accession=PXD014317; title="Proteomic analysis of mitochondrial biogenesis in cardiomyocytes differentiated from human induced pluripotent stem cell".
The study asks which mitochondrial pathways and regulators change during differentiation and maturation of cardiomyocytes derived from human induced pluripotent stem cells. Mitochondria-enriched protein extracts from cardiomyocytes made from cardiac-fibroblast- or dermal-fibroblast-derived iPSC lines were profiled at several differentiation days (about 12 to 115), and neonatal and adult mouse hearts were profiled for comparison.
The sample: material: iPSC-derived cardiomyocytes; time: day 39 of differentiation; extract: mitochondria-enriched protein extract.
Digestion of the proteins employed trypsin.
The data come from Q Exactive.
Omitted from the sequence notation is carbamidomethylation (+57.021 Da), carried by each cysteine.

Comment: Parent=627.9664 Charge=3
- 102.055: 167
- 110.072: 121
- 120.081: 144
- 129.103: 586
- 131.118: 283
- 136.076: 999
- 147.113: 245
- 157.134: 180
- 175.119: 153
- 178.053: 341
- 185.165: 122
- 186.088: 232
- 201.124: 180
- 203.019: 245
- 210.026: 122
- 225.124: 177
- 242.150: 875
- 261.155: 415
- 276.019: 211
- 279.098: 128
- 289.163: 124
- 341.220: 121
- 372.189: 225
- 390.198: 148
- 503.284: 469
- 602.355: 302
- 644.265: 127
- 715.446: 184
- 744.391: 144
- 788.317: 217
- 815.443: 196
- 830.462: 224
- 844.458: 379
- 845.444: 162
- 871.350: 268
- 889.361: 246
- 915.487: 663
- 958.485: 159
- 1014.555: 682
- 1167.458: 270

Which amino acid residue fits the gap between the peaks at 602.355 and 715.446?
Observed 113.091, residue mass 113.084, matched to leucine or isoleucine (L/I).

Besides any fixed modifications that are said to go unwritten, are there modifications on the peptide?
None.

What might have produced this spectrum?
1) EADRGDSGTYDLVLENK [0.99]

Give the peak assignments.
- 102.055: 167 a(1)+
- 110.072: 121 unassigned
- 120.081: 144 unassigned
- 129.103: 586 y(1)-H2O+
- 131.118: 283 unassigned
- 136.076: 999 imm. Y
- 147.113: 245 y(1)+
- 157.134: 180 unassigned
- 175.119: 153 unassigned
- 178.053: 341 unassigned
- 185.165: 122 unassigned
- 186.088: 232 unassigned
- 201.124: 180 unassigned
- 203.019: 245 unassigned
- 210.026: 122 unassigned
- 225.124: 177 unassigned
- 242.150: 875 unassigned
- 261.155: 415 y(2)+
- 276.019: 211 unassigned
- 279.098: 128 YD internal
- 289.163: 124 unassigned
- 341.220: 121 unassigned
- 372.189: 225 y(3)-H2O+
- 390.198: 148 y(3)+
- 503.284: 469 y(4)+
- 602.355: 302 y(5)+
- 644.265: 127 b(6)+
- 715.446: 184 y(6)+
- 744.391: 144 unassigned
- 788.317: 217 b(8)+
- 815.443: 196 unassigned
- 830.462: 224 y(7)+
- 844.458: 379 unassigned
- 845.444: 162 unassigned
- 871.350: 268 b(9)-H2O+
- 889.361: 246 b(9)+
- 915.487: 663 unassigned
- 958.485: 159 unassigned
- 1014.555: 682 unassigned
- 1167.458: 270 b(11)+

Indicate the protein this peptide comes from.
Titin (TTN, Q8WZ42, Homo sapiens), residues 31123 to 31139.